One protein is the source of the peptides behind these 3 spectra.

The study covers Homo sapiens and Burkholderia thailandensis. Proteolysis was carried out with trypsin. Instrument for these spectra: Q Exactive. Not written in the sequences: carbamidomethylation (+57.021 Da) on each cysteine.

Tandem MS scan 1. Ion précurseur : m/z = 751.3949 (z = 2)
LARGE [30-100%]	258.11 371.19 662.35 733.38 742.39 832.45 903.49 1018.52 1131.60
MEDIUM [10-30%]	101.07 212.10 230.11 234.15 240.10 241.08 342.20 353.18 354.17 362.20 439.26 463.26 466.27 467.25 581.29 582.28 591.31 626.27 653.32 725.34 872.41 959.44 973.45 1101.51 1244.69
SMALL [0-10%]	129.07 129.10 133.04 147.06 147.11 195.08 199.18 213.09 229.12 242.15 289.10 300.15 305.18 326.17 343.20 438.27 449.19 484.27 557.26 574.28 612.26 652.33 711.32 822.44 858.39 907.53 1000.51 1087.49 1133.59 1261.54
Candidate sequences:
#1 QELIDAVAAQTGASK - high, 99%
Ion assignments: 1018.52 = y(11)+, 733.38 = y(8)+, 742.39 = prec-H2O++, 258.11 = b(2)+, 371.19 = b(3)+, 832.45 = y(9)+, 903.49 = y(10)+, 1131.60 = y(12)+, 662.35 = y(7)+, 354.17 = b(3)-NH3+, 582.28 = b(5)-NH3+, 353.18 = b(3)-H2O+, 230.11 = a(2)+, 1244.69 = y(13)+, 240.10 = b(2)-H2O+, 581.29 = b(5)-H2O+, 653.32 = b(6)-NH3+, 362.20 = y(4)+, 467.25 = b(4)-NH3+, 591.31 = y(6)+, 234.15 = y(2)+, 241.08 = b(2)-NH3+, 342.20 = int LID, 466.27 = b(4)-H2O+, 101.07 = a(1)+, 652.33 = b(6)-H2O+, 574.28 = y(6)-NH3+, 300.15 = int IDA, 129.10 = y(1)-H2O+, 147.11 = y(1)+, 242.15 = int AVA, 1000.51 = y(11)-H2O+, 484.27 = b(4)+, 305.18 = y(3)+, 822.44 = b(8)-H2O+, 129.07 = int GA, 343.20 = a(3)+, 229.12 = int ID

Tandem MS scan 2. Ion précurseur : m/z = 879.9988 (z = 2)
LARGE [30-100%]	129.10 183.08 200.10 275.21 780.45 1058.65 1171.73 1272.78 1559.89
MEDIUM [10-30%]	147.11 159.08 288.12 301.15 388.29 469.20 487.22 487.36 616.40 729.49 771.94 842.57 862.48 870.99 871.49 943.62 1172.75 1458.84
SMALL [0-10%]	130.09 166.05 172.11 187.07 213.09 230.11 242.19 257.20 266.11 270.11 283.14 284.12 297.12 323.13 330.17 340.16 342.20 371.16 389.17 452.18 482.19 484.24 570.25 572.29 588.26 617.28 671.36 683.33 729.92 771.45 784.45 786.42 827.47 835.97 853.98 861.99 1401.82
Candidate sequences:
#1 AQTGETLDTLLEVIKK - high, 99%
Ion assignments: 200.10 = b(2)+, 1058.65 = y(9)+, 183.08 = b(2)-NH3+, 1272.78 = y(11)+, 780.45 = y(14)++, 275.21 = y(2)+, 1559.89 = y(14)+, 129.10 = y(1)-H2O+, 1171.73 = y(10)+, 943.62 = y(8)+, 301.15 = b(3)+, 1458.84 = y(13)+, 388.29 = y(3)+, 871.49 = prec-NH3++, 487.36 = y(4)+, 288.12 = int TGE, 616.40 = y(5)+, 870.99 = prec-H2O++, 729.49 = y(6)+, 147.11 = y(1)+, 771.94 = y(14)-H2O++ M+1, 842.57 = y(7)+, 159.08 = int TG, 487.22 = b(5)+, 469.20 = b(5)-H2O+, 242.19 = int IK, 835.97 = y(15)-NH3++, 1401.82 = y(12)+, 284.12 = b(3)-NH3+, 389.17 = int TGET, 729.92 = y(13)++, 771.45 = y(14)-H2O++, 187.07 = int GE, 570.25 = b(6)-H2O+, 130.09 = y(1)-NH3+, 270.11 = int TGE-H2O, 588.26 = b(6)+, 340.16 = b(4)-H2O+, 172.11 = a(2)+, 683.33 = b(7)-H2O+, 342.20 = int LEV, 330.17 = int TLD, 230.11 = int QT, 257.20 = y(2)-H2O+, 283.14 = b(3)-H2O+

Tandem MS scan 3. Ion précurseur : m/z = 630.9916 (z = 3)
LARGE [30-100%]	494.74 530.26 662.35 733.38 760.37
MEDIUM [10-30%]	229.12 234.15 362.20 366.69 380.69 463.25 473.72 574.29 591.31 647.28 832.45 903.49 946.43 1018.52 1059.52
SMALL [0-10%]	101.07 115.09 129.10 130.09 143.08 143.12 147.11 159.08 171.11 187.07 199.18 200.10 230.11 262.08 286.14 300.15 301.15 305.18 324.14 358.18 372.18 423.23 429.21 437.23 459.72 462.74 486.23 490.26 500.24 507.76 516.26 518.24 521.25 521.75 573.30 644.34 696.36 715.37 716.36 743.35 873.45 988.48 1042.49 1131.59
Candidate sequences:
#1 M[+15.9949]NKQELIDAVAAQTGASK - high, 99%
Ion assignments: 733.38 = y(8)+, 662.35 = y(7)+, 494.74 = b(8)++, 760.37 = b(6)+, 530.26 = b(9)++, 832.45 = y(9)+, 463.25 = y(5)+, 1018.52 = y(11)+, 380.69 = b(6)++, 647.28 = b(5)+, 591.31 = y(6)+, 362.20 = y(4)+, 1059.52 = b(9)+, 229.12 = int ID, 903.49 = y(10)+, 574.29 = y(6)-NH3+, 234.15 = y(2)+, 171.11 = int AV, 143.12 = int AV-CO, 187.07 = int DA, 129.10 = y(1)-H2O+, 147.11 = y(1)+, 715.37 = y(8)-H2O+, 988.48 = b(8)+, 873.45 = b(7)+, 437.23 = b(7)++, 101.07 = imm Q, 305.18 = y(3)+, 159.08 = int TG, 521.75 = b(9)-NH3++, 324.14 = b(5)++, 372.18 = int AAQT, 286.14 = int DAV, 300.15 = int IDA, 573.30 = y(6)-H2O+, 262.08 = b(2)+, 486.23 = b(8)-NH3++, 230.11 = int QT, 518.24 = b(4)+, 500.24 = int NKQE, 716.36 = y(8)-NH3+, 143.08 = int AA, 200.10 = int AQ, 644.34 = y(7)-H2O+, 301.15 = int AQT, 130.09 = y(1)-NH3+, 696.36 = b(6)-CH4SO+, 115.09 = int AA-CO, 521.25 = b(9)-H2O++, 1131.59 = y(12)+, 1042.49 = b(9)-NH3+

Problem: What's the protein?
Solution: Bacterial DNA-binding family protein (C7S16_3582, A0AAW9D5C1, Burkholderia thailandensis).

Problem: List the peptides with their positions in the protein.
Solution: MNKQELIDAVAAQTGASK (1-18), QELIDAVAAQTGASK (4-18), AQTGETLDTLLEVIKK (19-34).

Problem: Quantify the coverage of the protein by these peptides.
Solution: Of 92 residues, they cover 34 (37%).